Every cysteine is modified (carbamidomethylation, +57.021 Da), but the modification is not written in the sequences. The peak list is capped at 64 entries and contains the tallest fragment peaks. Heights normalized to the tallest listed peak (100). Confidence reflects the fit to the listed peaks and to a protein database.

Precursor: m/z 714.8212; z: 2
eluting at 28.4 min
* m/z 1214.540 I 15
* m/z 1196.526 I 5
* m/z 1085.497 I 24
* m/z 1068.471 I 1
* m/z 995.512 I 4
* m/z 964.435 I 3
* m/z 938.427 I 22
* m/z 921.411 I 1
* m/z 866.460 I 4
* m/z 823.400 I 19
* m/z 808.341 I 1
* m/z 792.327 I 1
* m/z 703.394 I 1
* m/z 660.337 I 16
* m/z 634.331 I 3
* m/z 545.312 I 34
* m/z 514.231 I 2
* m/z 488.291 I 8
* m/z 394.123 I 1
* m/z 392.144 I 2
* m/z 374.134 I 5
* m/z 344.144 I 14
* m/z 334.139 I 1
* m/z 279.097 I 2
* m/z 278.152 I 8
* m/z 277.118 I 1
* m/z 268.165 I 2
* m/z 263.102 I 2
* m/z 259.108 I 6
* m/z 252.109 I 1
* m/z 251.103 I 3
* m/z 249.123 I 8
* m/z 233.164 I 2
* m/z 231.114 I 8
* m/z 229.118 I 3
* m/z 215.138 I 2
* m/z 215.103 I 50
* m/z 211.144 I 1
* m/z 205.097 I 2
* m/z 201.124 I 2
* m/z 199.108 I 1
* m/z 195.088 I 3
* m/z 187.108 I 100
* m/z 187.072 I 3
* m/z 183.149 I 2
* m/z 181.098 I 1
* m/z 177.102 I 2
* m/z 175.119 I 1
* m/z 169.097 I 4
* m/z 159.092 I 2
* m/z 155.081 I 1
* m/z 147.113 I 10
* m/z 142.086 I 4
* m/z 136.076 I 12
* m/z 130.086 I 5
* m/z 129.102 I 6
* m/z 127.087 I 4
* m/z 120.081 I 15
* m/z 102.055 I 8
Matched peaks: 187.108: a(2) | 215.103: b(2) | 545.312: y(5) | 1085.497: y(9) | 938.427: y(8) | 823.400: y(7) | 660.337: y(6) | 120.081: imm(F) | 1214.540: y(10) | 344.144: b(3) | 136.076: imm(Y) | 147.113: y(1) | 488.291: y(4) | 278.152: y(2) | 249.123: internal EF-CO | 102.055: imm(E) | 129.102: y(1)-H2O | 259.108: internal EF-H2O | 374.134: internal EFD-H2O | 130.086: y(1)-NH3 | 1196.526: y(10)-H2O | 127.087: internal GP-CO | 251.103: internal DY-CO | 229.118: internal VE | 279.097: internal DY | 201.124: internal VE-CO | 263.102: internal FD | 392.144: internal EFD | 268.165: internal GPL | 183.149: internal PL-CO | 211.144: internal PL | 921.411: y(8)-NH3 | 155.081: internal GP | 1068.471: y(9)-NH3 | 394.123: internal DYD | 277.118: internal EF
Sequence: DVEFDYDGPLMK
P(correct): 0.99
PTMs: none | Monoisotopic mass: 1427.6279 Da | Intensity explained: 88% | Protein: 4-aminobutyrate aminotransferase, mitochondrial (ABAT, P80404) | Species: Homo sapiens | Precursor neutral mass: 1427.628 Da | Order not shown by the fragments: D1-V2, P9-L10

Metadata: The sample derives from Homo sapiens. Sample conditions: run type: fraction series; strain: Hep3B; material: cells; health: hepatocellular carcinoma; method: Q Exactive, data-dependent LC-MS/MS; fraction: fraction 23. The fragments were produced by HCD.